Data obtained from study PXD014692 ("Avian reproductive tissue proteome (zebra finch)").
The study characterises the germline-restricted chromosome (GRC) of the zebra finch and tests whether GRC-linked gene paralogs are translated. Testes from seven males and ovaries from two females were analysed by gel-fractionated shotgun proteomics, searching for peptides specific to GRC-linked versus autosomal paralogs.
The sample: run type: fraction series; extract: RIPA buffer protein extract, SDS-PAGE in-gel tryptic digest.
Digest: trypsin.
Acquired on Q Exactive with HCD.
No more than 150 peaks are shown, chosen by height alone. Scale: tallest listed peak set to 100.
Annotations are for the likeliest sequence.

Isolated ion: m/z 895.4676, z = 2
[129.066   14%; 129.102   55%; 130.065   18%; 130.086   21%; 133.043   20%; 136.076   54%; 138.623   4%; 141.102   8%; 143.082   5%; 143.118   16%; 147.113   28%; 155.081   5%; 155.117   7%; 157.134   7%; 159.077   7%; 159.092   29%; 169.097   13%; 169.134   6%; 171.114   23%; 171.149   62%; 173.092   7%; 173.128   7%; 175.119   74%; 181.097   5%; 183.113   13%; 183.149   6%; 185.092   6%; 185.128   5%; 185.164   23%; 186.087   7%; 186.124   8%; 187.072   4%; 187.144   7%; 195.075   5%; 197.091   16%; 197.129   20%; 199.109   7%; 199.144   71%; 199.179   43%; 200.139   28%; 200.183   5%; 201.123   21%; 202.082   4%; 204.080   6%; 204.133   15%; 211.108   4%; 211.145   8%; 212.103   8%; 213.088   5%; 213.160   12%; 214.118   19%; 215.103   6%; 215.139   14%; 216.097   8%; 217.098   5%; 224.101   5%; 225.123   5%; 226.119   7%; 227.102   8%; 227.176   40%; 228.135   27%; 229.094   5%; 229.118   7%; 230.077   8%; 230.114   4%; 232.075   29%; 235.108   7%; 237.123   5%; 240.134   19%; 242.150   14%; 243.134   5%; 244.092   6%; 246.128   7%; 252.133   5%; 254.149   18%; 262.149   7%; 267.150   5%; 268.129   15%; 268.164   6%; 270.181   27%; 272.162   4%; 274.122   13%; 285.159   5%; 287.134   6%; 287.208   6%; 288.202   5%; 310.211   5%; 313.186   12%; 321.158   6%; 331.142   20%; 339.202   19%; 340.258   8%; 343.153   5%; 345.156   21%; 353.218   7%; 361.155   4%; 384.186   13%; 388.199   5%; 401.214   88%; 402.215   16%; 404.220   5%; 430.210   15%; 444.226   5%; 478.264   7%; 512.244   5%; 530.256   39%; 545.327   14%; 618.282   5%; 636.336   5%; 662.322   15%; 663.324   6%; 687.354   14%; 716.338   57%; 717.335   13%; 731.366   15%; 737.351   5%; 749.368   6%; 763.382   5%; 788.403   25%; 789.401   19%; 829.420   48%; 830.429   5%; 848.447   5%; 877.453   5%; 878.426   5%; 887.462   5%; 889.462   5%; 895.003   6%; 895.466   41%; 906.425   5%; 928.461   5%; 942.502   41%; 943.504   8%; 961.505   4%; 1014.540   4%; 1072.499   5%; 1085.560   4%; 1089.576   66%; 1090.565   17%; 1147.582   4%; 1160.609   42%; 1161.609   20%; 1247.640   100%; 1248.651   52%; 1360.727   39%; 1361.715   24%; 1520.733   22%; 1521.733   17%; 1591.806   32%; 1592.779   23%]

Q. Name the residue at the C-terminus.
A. It is arginine (R).

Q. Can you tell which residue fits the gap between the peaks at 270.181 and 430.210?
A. Gap of 160.029 observed, consistent with residue mass 160.031 for cysteine (C) with carbamidomethylation.

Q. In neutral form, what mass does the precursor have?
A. Applying (m/z − 1.00728) × 2 yields 1788.921 Da.

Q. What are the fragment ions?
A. 175.119: y1 +R | 401.214: y3 +PE | 530.256: y4 +E | 716.338: y5 +W | 829.420: y6 +L | 942.502: y7 +L | 1089.576: y8 +F | 1160.609: y9 +A | 1247.640: y10 +S | 1360.727: y11 +L | 1591.806: y13 +AC(+57.02) | 199.144: b2 +VV | 270.181: b3 +A | 430.210: b4 +C(+57.02) | 961.505: b9 | 287.134: y2-NH3 | 384.186: y3-NH3 | 512.244: y4-H2O | 171.149: a2 | 402.215: a4 | 895.466: p++ | 143.118: VA-CO internal | 159.077: SA internal | 171.114: VA internal | 173.128: LS-CO internal | 183.113: LS-H2O internal | 199.109: EP-CO internal | 199.179: LL-CO internal | 201.123: LS internal | 204.080: AC(+57.02)-CO internal | 227.102: EP internal | 227.176: LL internal | 232.075: AC(+57.02) internal | 246.128: C(+57.02)L-CO internal | 254.149: LSA-H2O internal | 272.162: LSA internal | 274.122: C(+57.02)L internal | 331.142: VAC(+57.02) internal | 345.156: AC(+57.02)L internal | 361.155: C(+57.02)LS internal | 444.226: VAC(+57.02)L internal | 133.043: immonium C(cam) | 159.092: immonium W | 200.183: LL-CO internal 13C | 717.335: y5 13C | 830.429: y6 13C | 943.504: y7 13C | 1161.609: y9 13C | 1248.651: y10 13C

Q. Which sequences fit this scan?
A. VVAC(+57.02)LSAFLLWEPER, probability 0.99

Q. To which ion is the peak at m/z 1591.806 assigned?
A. The signal at m/z 1591.806 is annotated y13: the last 13 residues (ACLSAFLLWEPER), charge 1+.

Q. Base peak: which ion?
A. That's y10 at m/z 1247.640, in other words the last 10 residues (SAFLLWEPER), charge 1+.

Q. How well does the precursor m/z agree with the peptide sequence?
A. Using the theoretical m/z of 895.4689, one obtains an error of -1.5 ppm.